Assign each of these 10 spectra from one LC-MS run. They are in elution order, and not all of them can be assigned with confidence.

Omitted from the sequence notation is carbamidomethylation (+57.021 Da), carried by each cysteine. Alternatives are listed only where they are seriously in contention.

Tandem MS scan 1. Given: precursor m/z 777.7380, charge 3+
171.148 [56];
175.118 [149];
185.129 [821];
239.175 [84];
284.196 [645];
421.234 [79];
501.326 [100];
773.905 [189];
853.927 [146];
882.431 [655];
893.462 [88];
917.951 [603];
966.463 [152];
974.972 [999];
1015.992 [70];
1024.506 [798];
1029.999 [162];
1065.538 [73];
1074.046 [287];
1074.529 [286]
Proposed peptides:
* ALVVNAGCANSFTGKPGADAVRR, probability 0.90
Mods: only the fixed ones; Theoretical neutral mass: 2330.1913 Da; Intensity explained: 90%
Interpreted peaks: 175.118 (y1) | 185.129 (b2) | 284.196 (b3) | 421.234 (y8(2+)) | 501.326 (y4) | 773.905 (y15(2+)) | 853.927 (y16(2+)) | 882.431 (y17(2+)) | 917.951 (y18(2+)) | 966.463 (y19-NH3(2+)) | 974.972 (y19(2+)) | 1015.992 (y20-NH3(2+)) | 1024.506 (y20(2+)) | 1065.538 (y21-NH3(2+)) | 1074.046 (y21(2+))

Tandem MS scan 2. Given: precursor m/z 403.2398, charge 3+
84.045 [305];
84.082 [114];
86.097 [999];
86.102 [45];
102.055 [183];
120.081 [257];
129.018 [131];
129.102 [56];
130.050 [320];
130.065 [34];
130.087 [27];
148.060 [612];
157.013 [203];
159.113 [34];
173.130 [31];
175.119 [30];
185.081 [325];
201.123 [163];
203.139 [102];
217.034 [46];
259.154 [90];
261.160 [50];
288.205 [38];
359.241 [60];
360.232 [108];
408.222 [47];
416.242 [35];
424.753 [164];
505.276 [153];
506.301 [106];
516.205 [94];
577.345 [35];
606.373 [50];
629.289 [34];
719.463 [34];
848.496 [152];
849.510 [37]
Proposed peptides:
* KVQHLLEIVE, probability 0.90
Mods: none; Theoretical neutral mass: 1206.6972 Da; Intensity explained: 58%
Interpreted peaks: 84.045 (immonium E-H2O) | 84.082 (immonium K-NH3) | 86.097 (immonium L/I) | 102.055 (immonium E) | 130.050 (y1-H2O) | 148.060 (y1) | 360.232 (b6(2+)) | 416.242 (b7-NH3(2+)) | 424.753 (b7(2+)) | 606.373 (b5) | 719.463 (b6) | 848.496 (b7)
Likely co-fragmented peptide: DREDLAFALR (3+, m/z 402.55): 175.119 (y1) | 288.205 (y2) | 359.241 (y3) | 516.205 (b4) | 577.345 (y5) | 629.289 (b5)

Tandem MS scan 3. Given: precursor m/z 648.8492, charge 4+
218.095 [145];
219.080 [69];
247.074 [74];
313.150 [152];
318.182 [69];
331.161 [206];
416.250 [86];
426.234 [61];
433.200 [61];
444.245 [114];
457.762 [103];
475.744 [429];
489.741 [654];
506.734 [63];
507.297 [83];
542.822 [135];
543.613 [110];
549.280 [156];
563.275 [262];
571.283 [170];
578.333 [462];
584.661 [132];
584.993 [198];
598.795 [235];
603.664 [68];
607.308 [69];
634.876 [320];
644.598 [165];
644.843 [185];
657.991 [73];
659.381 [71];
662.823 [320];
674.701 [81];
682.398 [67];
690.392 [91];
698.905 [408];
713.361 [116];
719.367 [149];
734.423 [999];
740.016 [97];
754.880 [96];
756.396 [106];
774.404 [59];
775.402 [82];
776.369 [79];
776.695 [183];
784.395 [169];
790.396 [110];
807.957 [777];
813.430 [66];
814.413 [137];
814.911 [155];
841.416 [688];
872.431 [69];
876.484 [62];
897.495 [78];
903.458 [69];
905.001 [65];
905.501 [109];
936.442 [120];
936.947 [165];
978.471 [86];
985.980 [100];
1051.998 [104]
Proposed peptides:
* LRDADAAAGHFAQIAAVGASPITRGR, probability 0.90
Mods: none; Theoretical neutral mass: 2591.3681 Da; Intensity explained: 70%
Interpreted peaks: 313.150 (b6-NH3(2+)) | 457.762 (y9(2+)) | 489.741 (b10(2+)) | 507.297 (y10(2+)) | 542.822 (y11(2+)) | 563.275 (b11(2+)) | 571.283 (b5) | 578.333 (y12(2+)) | 584.661 (y17(3+)) | 584.993 (y17(3+) isotope) | 598.795 (b12(2+)) | 603.664 (y18(3+)) | 634.876 (y13(2+)) | 644.598 (p-NH3(4+)) | 644.843 (p-NH3(4+) isotope) | 662.823 (b13(2+)) | 674.701 (y21(3+)) | 682.398 (y6-NH3) | 690.392 (y14-NH3(2+)) | 698.905 (y14(2+)) | 713.361 (b7) | 719.367 (b14(2+)) | 734.423 (y15(2+)) | 754.880 (b15(2+)) | 756.396 (a8) | 784.395 (b8) | 790.396 (b16(2+)) | 807.957 (y16(2+)) | 841.416 (b9) | 876.484 (y17(2+)) | 897.495 (y9-NH3) | 905.001 (y18(2+)) | 905.501 (y18(2+) isotope) | 978.471 (b10)

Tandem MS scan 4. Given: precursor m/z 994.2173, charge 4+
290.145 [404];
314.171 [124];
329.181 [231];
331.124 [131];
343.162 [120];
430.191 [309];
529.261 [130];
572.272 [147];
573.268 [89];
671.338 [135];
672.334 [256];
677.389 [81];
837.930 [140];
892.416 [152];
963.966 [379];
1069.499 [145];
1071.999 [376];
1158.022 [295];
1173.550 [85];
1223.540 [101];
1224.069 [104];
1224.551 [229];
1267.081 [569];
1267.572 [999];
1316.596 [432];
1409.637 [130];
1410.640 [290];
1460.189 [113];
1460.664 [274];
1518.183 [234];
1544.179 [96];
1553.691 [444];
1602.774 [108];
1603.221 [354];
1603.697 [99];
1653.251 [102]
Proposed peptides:
* AAVSGADVVVADTWVSMGDTDHDERLAALEPYQVDDR, probability 0.90
Mods: none; Theoretical neutral mass: 3972.8436 Da; Intensity explained: 60%
Interpreted peaks: 290.145 (y2) | 314.171 (int DVV) | 329.181 (b4) | 331.124 (int SGAD) | 343.162 (int QVD) | 572.272 (b7) | 671.338 (b8) | 837.930 (y14(2+)) | 892.416 (y7) | 963.966 (y16(2+)) | 1071.999 (y18(2+)) | 1158.022 (y20(2+)) | 1223.540 (y21(2+)) | 1267.081 (y22(2+)) | 1267.572 (y22(2+) isotope) | 1316.596 (y23(2+)) | 1409.637 (y24(2+)) | 1460.189 (y25(2+)) | 1544.179 (y27-H2O(2+))

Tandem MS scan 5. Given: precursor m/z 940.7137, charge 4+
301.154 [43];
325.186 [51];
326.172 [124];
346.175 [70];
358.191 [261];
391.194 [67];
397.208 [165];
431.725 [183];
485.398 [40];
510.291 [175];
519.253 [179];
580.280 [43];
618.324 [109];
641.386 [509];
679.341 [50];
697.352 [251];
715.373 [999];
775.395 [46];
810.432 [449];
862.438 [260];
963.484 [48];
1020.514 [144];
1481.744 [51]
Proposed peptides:
* MSPFTYAPNIKDPILLIHGEADDNSGTFPVQSER, probability 0.60
Interpreted peaks: 301.154 (y5-NH3(2+)) | 325.186 (int PNI) | 326.172 (int DPI) | 346.175 (int PFT) | 358.191 (y6(2+)) | 391.194 (y3) | 431.725 (y7(2+)) | 519.253 (y4) | 580.280 (int PFTYA) | 618.324 (y5) | 715.373 (y6) | 862.438 (y7) | 963.484 (y8) | 1020.514 (y9) | 1481.744 (y27(2+))

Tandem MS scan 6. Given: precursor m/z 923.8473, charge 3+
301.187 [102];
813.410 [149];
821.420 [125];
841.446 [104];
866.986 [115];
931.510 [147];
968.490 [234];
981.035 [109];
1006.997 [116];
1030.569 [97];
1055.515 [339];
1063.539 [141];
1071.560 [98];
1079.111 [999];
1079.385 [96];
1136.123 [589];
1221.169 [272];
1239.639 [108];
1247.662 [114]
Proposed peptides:
* ASGLGLNPVVEGQNLRIPIPPLTEER, probability 0.90
Mods: none; Theoretical neutral mass: 2768.5185 Da; Intensity explained: 60%
Interpreted peaks: 841.446 (y7) | 866.986 (y15(2+)) | 931.510 (y16(2+)) | 981.035 (y17(2+)) | 1030.569 (y18(2+)) | 1079.111 (y19(2+)) | 1136.123 (y20(2+)) | 1221.169 (y22(2+))

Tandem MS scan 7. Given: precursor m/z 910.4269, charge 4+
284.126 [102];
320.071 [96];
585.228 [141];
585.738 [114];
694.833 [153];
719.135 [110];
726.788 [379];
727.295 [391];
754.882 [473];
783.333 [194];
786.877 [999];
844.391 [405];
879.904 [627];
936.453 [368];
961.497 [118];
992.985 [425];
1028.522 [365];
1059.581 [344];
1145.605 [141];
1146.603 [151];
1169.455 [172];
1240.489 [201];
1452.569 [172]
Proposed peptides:
* VDEHTEAEEEAETLALLADPSHMQM[+15.9949]SELELVR, probability 0.60
* VDEHTEAEEEAETLALLADPSHM[+15.9949]QMSELELVR, probability 0.25
Interpreted peaks under the best match: 585.228 (b10(2+)) | 694.833 (y11(2+)) | 726.788 (b13-H2O(2+)) | 727.295 (b13-H2O(2+) isotope) | 754.882 (y13-CH4SO(2+)) | 783.333 (b14-H2O(2+)) | 786.877 (y13(2+)) | 844.391 (y14(2+)) | 879.904 (y15(2+)) | 936.453 (y16(2+)) | 992.985 (y17(2+)) | 1028.522 (y18(2+)) | 1169.455 (b10) | 1240.489 (b11) | 1452.569 (b13-H2O)

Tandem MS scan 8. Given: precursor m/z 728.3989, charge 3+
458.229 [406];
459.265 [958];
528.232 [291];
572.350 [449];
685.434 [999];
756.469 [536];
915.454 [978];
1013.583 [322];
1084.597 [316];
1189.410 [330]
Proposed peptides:
* WRAEGPAFLAAEQALIAAAAR, probability 0.90
Mods: none; Theoretical neutral mass: 2182.1647 Da; Intensity explained: 89%
Interpreted peaks: 458.229 (b8(2+)) | 459.265 (y5) | 572.350 (y6) | 685.434 (y7) | 756.469 (y8) | 915.454 (b8) | 1013.583 (y10) | 1084.597 (y11)

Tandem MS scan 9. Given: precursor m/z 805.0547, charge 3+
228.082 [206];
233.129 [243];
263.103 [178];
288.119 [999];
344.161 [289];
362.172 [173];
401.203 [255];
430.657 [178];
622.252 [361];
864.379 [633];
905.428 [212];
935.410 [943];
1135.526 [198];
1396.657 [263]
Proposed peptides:
* SAEILDFEIPYTVAEIDEACK, probability 0.90
Mods: only the fixed ones; Theoretical neutral mass: 2412.1407 Da; Intensity explained: 83%
Interpreted peaks: 263.103 (int DF) | 288.119 (b3) | 344.161 (int PYT-H2O) | 362.172 (int PYT) | 401.203 (b4) | 622.252 (y5) | 864.379 (y7) | 905.428 (b8) | 935.410 (y8) | 1135.526 (y10)

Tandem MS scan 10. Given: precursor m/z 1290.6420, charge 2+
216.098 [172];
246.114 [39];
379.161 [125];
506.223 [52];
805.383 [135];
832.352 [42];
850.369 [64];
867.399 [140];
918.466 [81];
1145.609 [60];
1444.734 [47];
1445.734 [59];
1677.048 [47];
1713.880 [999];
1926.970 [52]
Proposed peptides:
* TNYFQNVPTAALDQVLWLESDR, probability 0.90
Mods: none; Theoretical neutral mass: 2579.2656 Da; Intensity explained: 89%
Interpreted peaks: 216.098 (b2) | 379.161 (b3) | 506.223 (y4) | 805.383 (y6) | 850.369 (b7-NH3) | 867.399 (b7) | 918.466 (y7) | 1444.734 (y12) | 1445.734 (y12 isotope) | 1713.880 (y15)

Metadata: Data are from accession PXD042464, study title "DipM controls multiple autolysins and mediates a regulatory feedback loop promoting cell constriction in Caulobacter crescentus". Taxonomy: Caulobacter vibrioides. Sample conditions: strain: NA1000 derivative; material: cells; extract: anti-FLAG co-immunoprecipitation after formaldehyde crosslinking. The digest was prepared with trypsin. Instrument: Q Exactive Plus, HCD.